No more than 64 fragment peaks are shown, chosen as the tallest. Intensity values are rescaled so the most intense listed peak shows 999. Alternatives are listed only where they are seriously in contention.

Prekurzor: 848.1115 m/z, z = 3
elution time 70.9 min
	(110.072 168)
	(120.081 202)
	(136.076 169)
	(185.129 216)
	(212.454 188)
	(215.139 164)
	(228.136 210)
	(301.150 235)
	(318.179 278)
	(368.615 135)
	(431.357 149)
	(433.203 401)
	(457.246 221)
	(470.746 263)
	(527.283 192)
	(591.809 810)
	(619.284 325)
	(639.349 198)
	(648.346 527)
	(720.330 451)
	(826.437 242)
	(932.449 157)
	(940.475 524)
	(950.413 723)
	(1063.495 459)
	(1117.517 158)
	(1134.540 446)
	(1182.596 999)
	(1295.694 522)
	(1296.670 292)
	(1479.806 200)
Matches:
  IADRIEQNLETLAIIETWDNGK (0.75)
  IADRIEQNLELTAIIETWDNGK (0.10)
Two adjacent residues could be the other way round.
Observed mass: 2541.313 Da
Marked peaks (first sequence):
m/z 318.179: y3
m/z 433.203: y4
m/z 619.284: y5
m/z 720.330: y6
m/z 185.129: b2
m/z 826.437: b7
m/z 940.475: b8
m/z 470.746: b8++
m/z 527.283: b9++
m/z 1182.596: b10
m/z 591.809: b10++
m/z 301.150: y3-NH3
m/z 215.139: internal TL
m/z 228.136: internal NL

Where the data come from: Protease for the digest: trypsin.